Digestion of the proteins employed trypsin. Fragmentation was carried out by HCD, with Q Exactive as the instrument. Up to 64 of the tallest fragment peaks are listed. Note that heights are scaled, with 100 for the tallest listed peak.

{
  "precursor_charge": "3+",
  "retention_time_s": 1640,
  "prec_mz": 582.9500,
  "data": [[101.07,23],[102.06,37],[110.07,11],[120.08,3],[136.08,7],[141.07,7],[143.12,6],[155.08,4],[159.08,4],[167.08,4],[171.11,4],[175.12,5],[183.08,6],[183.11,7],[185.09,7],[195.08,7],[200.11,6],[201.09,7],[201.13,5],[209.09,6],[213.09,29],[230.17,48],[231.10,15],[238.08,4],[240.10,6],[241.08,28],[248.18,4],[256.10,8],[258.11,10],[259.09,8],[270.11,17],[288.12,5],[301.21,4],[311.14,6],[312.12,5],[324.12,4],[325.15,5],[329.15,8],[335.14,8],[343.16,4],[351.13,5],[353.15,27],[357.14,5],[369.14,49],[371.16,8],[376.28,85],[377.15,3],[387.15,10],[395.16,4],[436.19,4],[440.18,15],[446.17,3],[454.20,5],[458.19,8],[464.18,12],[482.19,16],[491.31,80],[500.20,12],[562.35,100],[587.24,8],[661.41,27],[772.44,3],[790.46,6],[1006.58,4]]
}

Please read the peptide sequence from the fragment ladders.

The neutral mass is 1745.828 Da for the 3+ precursor at m/z 582.9500.

y ladder, starting at 19.018 for water plus a proton, read from the C-terminus:
y1 376.28: +357.26 = K(+229.16)
y2 491.31: +115.03 = D
y3 562.35: +71.04 = A
y4 661.41: +99.06 = V
y5 790.46: +129.05 = E
Delta (MH+ - last y): 956.38 = a gap (residues unknown)

The b-ion series, read from the N-terminus, with a start of 1.007 (one proton):
b2 259.09: +258.08 = possibly E + E
b3 387.15: +128.06 = Q
b4 458.19: +71.04 = A
b5 587.24: +129.05 = E

The complement of y 790.46 lies 370.14 from b 587.24: a gap (residues unknown)

Partial sequence: [gap 258.08]QAE[gap 370.14]EVADK[+229.1629].

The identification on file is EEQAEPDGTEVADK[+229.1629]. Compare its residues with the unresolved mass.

The gap of 258.08 is EE, calculated 258.085.
The gap of 370.14 is PDGT, calculated 370.149.
Total: 1745.816 Da calculated, 1745.828 Da from the precursor.

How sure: 0.99
Peaks accounted for: [(376.28, "y1+"), (491.31, "y2+"), (562.35, "y3+"), (661.41, "y4+"), (790.46, "y5+"), (259.09, "b2+"), (387.15, "b3+"), (458.19, "b4+"), (587.24, "b5+"), (772.44, "y5-H2O+"), (241.08, "b2-H2O+"), (369.14, "b3-H2O+"), (440.18, "b4-H2O+"), (102.06, "a1+"), (231.10, "a2+"), (141.07, "int(GT-H2O)"), (143.12, "int(VA-CO)"), (159.08, "int(GT)"), (171.11, "int(VA)"), (183.08, "int(AE-H2O)"), (185.09, "int(PD-CO)"), (200.11, "int(QA)"), (201.09, "int(AE)"), (213.09, "int(PD)"), (240.10, "int(EQ-H2O)"), (258.11, "int(EQ)"), (270.11, "int(PDG)"), (288.12, "int(GTE)"), (311.14, "int(EQA-H2O)"), (329.15, "int(EQA)"), (371.16, "int(PDGT)"), (500.20, "int(PDGTE)"), (101.07, "imm Q"), (230.17, "tag ion")]